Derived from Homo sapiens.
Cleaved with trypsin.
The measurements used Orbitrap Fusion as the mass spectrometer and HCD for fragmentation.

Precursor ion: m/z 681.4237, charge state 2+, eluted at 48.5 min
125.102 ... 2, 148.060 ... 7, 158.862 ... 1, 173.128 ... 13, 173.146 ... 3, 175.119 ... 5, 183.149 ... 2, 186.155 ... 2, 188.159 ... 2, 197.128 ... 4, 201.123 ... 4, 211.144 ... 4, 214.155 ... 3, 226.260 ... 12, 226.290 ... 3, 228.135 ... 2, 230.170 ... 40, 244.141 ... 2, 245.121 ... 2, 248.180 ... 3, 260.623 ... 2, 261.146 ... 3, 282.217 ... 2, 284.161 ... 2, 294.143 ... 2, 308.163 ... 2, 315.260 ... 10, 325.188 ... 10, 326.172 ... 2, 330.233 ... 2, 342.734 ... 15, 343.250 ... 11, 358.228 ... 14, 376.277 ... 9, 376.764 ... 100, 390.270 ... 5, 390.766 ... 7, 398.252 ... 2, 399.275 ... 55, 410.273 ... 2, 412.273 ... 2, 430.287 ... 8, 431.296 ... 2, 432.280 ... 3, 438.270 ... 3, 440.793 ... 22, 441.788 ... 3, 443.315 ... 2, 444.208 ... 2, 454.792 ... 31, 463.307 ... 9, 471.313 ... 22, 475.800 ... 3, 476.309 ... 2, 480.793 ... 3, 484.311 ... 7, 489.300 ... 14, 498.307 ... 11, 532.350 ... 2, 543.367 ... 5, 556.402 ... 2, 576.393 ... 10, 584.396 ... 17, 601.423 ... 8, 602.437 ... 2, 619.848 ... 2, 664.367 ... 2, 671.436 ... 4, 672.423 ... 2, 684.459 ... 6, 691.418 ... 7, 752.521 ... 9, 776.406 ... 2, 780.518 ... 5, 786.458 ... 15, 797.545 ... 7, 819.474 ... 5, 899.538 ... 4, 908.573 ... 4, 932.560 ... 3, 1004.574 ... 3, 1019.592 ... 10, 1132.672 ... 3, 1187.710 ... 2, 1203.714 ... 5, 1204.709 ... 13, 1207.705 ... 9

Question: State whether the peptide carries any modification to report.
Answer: Yes, namely a TMT 6/10/11-plex tag on the N-terminus and a TMT 6/10/11-plex tag on K8.

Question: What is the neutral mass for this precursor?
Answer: It comes to 1360.833 Da, via (m/z − 1.00728) × 2.

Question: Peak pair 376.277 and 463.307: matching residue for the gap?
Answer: They sit 87.030 apart, and that matches serine (S) (residue mass 87.032).

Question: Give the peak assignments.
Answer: [(376.28, "y1 +K[TMT6plex]"), (463.31, "y2 +S"), (576.39, "y3 +L"), (691.42, "y4 +D"), (819.47, "y5 +Q"), (932.56, "y6 +L"), (1019.59, "y7 +S"), (343.25, "b1 +[TMT6plex]-I"), (430.29, "b2 +S"), (543.37, "b3 +L"), (671.44, "b4 +Q"), (786.46, "b5 +D"), (899.54, "b6 +L"), (412.27, "b2-H2O"), (315.26, "a1"), (672.42, "parent-H2O^2+"), (230.17, "tag ion")]

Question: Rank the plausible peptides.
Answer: [TMT6plex]-ISLQDLSK[TMT6plex], probability 0.99

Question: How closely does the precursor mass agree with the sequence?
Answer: Expected m/z 681.4239; deviation -0.2 ppm.

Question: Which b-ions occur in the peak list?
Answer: b1, b2, b3, b4, b5 and b6.

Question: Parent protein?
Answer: Protein phosphatase 1 regulatory subunit 12C (PPP1R12C, Q9BZL4), residues 354 to 361.